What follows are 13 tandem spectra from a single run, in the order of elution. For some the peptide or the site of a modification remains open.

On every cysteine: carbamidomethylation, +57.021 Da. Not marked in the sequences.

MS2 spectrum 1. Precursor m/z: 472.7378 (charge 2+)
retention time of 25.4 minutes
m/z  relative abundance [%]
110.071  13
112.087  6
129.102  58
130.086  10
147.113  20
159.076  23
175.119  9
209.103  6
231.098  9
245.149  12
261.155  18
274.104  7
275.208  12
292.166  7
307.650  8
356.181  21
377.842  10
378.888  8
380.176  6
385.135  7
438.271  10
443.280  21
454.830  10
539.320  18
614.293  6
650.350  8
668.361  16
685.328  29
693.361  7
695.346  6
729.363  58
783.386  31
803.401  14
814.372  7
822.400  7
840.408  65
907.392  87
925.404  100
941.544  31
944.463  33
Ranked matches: {"TGDETYKK picked at isotope +3": "99%"}
Modified residues: none
Theoretical neutral mass: 940.4502 Da
Explained intensity: 37%
Annotated peaks: y1-18 (129.10); y1-17 (130.09); y1 (147.11); b2 (159.08); y4-18^2 (261.16); b3 (274.10); y2 (275.21); b4-18 (385.14); y3 (438.27); y4 (539.32); y5-18 (650.35); y5 (668.36); y6 (783.39); y7-18 (822.40); y7 (840.41)

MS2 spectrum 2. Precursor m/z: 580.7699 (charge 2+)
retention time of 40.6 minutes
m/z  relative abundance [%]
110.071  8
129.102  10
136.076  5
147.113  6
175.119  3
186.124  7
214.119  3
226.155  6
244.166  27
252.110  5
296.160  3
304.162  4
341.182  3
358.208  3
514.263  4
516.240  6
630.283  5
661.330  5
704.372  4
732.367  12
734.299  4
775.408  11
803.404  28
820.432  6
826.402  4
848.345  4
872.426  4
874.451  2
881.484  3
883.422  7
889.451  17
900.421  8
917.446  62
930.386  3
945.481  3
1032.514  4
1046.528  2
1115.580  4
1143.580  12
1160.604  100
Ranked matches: {"YNGPVNPDER": "90%"}
Modified residues: none
Theoretical neutral mass: 1159.5258 Da
Explained intensity: 8%
Termini: one end was not made by the enzyme
Annotated peaks: immonium Y (136.08); y1 (175.12); y2 (304.16); y4 (516.24); y5 (630.28); y7 (826.40); y8 (883.42)

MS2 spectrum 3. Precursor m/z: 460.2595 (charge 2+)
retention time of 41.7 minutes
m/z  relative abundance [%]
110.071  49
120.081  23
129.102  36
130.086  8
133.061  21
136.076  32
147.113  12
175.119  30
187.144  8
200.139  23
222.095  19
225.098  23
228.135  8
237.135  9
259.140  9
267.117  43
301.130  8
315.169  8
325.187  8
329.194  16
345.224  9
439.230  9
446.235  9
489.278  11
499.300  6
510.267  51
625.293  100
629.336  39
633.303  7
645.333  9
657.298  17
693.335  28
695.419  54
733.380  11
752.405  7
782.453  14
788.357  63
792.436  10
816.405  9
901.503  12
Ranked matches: {"HSPVGLPGR": "99%"}
Modified residues: none
Theoretical neutral mass: 918.5035 Da
Explained intensity: 23%
Termini: one end was not made by the enzyme
Annotated peaks: immonium H (110.07); y1 (175.12); b2 (225.10); internal GLPG (325.19); y3 (329.19); y5 (499.30); y7 (695.42); y8 (782.45)

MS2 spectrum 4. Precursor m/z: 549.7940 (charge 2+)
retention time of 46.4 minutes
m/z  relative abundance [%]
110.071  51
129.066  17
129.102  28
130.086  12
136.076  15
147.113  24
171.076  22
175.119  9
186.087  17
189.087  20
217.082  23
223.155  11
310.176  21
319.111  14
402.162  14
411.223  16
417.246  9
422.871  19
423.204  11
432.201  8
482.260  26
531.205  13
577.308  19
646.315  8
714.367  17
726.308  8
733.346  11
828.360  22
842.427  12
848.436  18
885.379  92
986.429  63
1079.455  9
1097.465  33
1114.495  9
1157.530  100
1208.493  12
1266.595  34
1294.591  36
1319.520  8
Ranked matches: {"HIADSSDLLK": "75%"}
Annotated peaks: immonium H (110.07); y1-18 (129.10); y1-17 (130.09); y1 (147.11); a2 (223.16); b7 (726.31); y8 (848.44)

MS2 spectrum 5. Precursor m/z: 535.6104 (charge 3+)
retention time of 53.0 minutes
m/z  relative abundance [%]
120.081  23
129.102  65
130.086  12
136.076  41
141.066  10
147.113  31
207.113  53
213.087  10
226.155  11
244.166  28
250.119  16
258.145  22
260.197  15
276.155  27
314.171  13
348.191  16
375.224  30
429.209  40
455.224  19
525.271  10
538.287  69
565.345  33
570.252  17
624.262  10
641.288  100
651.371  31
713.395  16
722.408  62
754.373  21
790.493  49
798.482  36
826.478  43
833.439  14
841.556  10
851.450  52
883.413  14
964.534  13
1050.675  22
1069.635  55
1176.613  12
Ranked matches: {"SFNYWDPKPHLAK picked at isotope +2": "70%"}
Annotated peaks: immonium F (120.08); y1-18 (129.10); y1-17 (130.09); immonium Y (136.08); y1 (147.11); a2 (207.11); y5 (565.35); y7 (790.49)

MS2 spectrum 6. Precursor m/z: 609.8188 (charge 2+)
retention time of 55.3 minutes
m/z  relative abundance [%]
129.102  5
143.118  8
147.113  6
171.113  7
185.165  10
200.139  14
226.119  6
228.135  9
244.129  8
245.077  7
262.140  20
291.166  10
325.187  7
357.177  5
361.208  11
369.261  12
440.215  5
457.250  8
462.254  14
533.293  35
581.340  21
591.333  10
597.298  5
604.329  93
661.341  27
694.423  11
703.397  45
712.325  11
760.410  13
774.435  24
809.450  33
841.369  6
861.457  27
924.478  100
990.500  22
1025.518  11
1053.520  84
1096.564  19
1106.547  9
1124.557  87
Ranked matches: {"NLETVGFPNAR picked at isotope +1": "99%"}
Modified residues: none
Theoretical neutral mass: 1216.6200 Da
Explained intensity: 15%
Annotated peaks: a2 (200.14); b2 (228.14); b3 (357.18); b4-18 (440.22); y4 (457.25); y6 (661.34); y7 (760.41); y8 (861.46); y9 (990.50)

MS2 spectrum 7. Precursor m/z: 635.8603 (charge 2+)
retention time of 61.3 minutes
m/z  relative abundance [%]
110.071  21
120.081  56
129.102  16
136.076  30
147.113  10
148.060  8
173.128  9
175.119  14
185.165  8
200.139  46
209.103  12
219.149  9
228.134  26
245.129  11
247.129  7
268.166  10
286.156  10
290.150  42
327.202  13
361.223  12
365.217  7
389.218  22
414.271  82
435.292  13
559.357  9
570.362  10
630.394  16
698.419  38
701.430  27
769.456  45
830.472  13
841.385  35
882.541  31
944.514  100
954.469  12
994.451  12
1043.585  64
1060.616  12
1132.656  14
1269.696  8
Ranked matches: {"NLVNEAALLSAR": "99%"}
Modified residues: none
Theoretical neutral mass: 1269.7041 Da
Explained intensity: 35%
Termini: one end was not made by the enzyme
Annotated peaks: y1 (175.12); a2 (200.14); b2 (228.13); b3 (327.20); y5 (559.36); y6 (630.39); y7 (701.43); y8 (830.47); y9 (944.51); y10 (1043.59)

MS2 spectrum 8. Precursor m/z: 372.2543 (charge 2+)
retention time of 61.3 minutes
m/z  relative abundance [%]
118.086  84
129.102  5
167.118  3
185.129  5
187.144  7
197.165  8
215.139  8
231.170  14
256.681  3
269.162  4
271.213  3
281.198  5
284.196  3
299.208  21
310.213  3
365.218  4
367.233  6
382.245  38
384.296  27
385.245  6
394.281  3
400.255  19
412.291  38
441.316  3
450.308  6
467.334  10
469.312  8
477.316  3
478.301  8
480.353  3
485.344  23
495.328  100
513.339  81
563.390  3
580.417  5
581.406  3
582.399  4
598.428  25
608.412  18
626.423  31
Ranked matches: {"KGLITLV": "95%"}
Modified residues: none
Theoretical neutral mass: 742.4953 Da
Explained intensity: 76%
Termini: one end was not made by the enzyme
Annotated peaks: y1 (118.09); internal IT-28 (187.14); internal IT (215.14); y2 (231.17); a3 (271.21); b3-18 (281.20); internal GLI (284.20); b3 (299.21); a4 (384.30); internal GLIT (385.25); b4-18 (394.28); b4 (412.29); a5 (485.34); b5-18 (495.33); b5 (513.34); a6 (598.43); b6-18 (608.41); b6 (626.42)

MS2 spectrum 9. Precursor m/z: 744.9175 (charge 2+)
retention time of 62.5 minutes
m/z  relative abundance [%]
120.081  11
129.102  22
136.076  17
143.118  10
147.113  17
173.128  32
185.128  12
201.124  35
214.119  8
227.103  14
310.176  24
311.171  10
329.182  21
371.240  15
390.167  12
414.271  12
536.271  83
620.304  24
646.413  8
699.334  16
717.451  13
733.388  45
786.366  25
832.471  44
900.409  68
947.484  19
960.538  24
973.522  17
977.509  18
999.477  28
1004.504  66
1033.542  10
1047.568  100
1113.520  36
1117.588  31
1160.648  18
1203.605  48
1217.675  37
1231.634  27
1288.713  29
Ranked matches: {"SLAGLSQDAATTLIK": "99%"}
Modified residues: none
Theoretical neutral mass: 1487.8195 Da
Explained intensity: 37%
Termini: one end was not made by the enzyme
Annotated peaks: y1-18 (129.10); y1 (147.11); a2 (173.13); b2 (201.12); b4-18 (311.17); b4 (329.18); y6 (646.41); y7 (717.45); y8 (832.47); y9 (960.54); y10 (1047.57); y11 (1160.65); y12 (1217.68); y13 (1288.71)

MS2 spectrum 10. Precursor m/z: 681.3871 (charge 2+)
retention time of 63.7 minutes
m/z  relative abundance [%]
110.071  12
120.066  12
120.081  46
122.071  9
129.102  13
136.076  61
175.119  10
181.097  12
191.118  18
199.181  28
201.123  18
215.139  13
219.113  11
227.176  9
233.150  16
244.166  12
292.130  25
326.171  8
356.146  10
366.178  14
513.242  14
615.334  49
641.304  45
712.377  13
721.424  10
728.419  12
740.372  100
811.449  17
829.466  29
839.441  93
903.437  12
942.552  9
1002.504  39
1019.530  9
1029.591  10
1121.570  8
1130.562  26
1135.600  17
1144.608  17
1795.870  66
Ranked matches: no reliable match

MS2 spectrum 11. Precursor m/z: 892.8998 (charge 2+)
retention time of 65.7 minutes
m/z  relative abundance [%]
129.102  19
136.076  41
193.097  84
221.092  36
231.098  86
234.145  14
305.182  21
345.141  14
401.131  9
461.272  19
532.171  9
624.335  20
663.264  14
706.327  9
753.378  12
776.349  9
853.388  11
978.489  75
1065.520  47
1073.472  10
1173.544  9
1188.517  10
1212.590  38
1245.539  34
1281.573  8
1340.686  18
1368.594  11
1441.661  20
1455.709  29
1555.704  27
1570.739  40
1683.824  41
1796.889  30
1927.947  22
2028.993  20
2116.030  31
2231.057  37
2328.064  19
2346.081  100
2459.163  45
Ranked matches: {"KFDEWFGYNGPVNPD": "90%"}
Modified residues: none
Theoretical neutral mass: 1783.7842 Da
Explained intensity: 14%
Termini: one end was not made by the enzyme
Annotated peaks: immonium Y (136.08); y2 (231.10); y3 (345.14); b6 (853.39); b8 (1073.47)

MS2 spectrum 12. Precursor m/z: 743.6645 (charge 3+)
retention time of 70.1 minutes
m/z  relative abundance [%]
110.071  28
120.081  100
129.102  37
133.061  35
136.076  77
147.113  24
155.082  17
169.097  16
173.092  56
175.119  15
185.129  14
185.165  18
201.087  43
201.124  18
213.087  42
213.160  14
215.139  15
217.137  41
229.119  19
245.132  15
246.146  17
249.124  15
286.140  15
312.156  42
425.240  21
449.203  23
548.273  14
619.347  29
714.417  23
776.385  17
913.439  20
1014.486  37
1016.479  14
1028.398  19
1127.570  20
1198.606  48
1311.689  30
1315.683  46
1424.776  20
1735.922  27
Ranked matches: {"DGIAGETYEFESM[+15.9949]YPDFIK picked at isotope +1": "60%"}
Annotated peaks: immonium F (120.08); y1-18 (129.10); immonium Y (136.08); y1 (147.11); b3 (286.14); y5 (619.35); y8 (1016.48)

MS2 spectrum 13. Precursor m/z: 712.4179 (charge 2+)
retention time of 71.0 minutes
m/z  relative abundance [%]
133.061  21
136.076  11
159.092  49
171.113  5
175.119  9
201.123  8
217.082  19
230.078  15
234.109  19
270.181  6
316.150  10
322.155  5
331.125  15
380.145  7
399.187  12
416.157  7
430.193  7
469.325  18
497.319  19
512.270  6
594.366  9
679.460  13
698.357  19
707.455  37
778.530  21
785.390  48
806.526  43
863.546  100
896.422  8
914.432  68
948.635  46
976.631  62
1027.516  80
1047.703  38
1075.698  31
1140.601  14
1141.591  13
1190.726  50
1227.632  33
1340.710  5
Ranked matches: {"RLNIPIVGIVDTN": "99%"}
Modified residues: none
Theoretical neutral mass: 1422.8195 Da
Explained intensity: 58%
Termini: one end was not made by the enzyme
Annotated peaks: y1 (133.06); internal GI (171.11); y2-17 (217.08); y2 (234.11); internal IVG (270.18); internal VDT (316.15); y3-18 (331.13); y4-18 (430.19); a4 (469.33); b4 (497.32); a6 (679.46); b6 (707.46); a7 (778.53); b7 (806.53); b8 (863.55); a9 (948.64); b9 (976.63); a10 (1047.70); b10 (1075.70); b11 (1190.73)

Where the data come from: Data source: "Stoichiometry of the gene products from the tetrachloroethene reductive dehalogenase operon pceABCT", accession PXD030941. Digestion of the proteins employed trypsin. Mass spectrometer: Orbitrap Exploris 480.